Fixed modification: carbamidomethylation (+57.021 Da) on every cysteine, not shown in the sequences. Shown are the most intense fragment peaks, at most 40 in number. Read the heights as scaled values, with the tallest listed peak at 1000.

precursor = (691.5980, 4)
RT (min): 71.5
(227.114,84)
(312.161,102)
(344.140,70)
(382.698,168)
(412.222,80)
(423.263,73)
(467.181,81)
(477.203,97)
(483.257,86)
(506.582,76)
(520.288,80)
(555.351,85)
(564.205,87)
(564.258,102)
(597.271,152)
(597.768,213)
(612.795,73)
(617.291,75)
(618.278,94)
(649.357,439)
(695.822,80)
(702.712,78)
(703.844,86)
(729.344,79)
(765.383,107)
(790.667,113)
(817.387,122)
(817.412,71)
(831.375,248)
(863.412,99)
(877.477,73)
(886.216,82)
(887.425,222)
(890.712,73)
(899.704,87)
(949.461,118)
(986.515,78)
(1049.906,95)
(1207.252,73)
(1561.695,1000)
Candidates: {"DFVDHLDHVDPVDGVLLIDPEYLK": "strong"}
Modified residues: none
Chemical formula: C127H191N29O40
Monoisotopic mass: 2762.3803 Da
Mass error: -6.3 ppm
Backbone bonds with an ion: 8 of 23
Measured neutral mass: 2762.363 Da
Order not shown by the fragments: D1-D4, H5-D10, P11-G14, V15-L16, P20-E21, Y22-K24
Fragment assignments:
  382.698 y6²⁺
  423.263 y3
  477.203 b4
  597.271 b10²⁺
  597.768 b10²⁺+i
  649.357 y5
  877.477 y7
  887.425 b16²⁺
  1561.695 b14

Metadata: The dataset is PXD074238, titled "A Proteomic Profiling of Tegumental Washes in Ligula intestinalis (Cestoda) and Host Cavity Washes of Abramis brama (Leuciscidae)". The sample: extract: PBS wash with protease inhibitors. Proteolysis: trypsin. MS/MS acquired on timsTOF Pro.